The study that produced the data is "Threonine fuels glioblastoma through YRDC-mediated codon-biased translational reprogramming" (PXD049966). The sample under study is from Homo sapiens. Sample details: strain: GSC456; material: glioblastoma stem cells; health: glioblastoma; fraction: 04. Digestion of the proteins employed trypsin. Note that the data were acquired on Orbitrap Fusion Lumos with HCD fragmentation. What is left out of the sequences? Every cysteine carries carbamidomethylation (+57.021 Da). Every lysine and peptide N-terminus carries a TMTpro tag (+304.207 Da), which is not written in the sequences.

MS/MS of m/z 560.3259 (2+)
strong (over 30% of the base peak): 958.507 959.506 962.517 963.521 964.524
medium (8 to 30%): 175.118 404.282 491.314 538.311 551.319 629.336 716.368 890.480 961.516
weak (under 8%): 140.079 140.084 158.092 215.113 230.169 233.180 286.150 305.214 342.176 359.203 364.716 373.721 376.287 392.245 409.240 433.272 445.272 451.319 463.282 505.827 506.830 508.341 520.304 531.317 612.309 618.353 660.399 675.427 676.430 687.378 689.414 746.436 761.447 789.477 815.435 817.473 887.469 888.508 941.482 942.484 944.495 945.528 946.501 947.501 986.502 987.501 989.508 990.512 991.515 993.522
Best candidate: VSPTGAAGR
Conf.: 99%
Modified residues: only the fixed ones; Chemical formula: C41[13C]7H83N13[15N]2O15; Monoisotopic mass: 1118.6369 Da; Error: +0.3 ppm; Intensity explained: 21%; Bond coverage: 7 of 8; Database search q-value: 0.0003; Source protein: Protein scribble homolog (SCRIB, Q14160); Position in protein: 1139-1147; Residues whose order the peaks leave open: P3-T4
Fragment ions: 716.368 y8, 404.282 b1, 551.319 p-H2O²⁺, 629.336 y7, 175.118 y1, 491.314 b2, 817.473 b6, 746.436 b5, 305.214 whole tag, 888.508 b7, 376.287 a1, 945.528 b8, 215.113 y2-NH3, 158.092 y1-NH3, 286.150 y3-NH3, 612.309 y7-NH3, 689.414 b4, 789.477 a6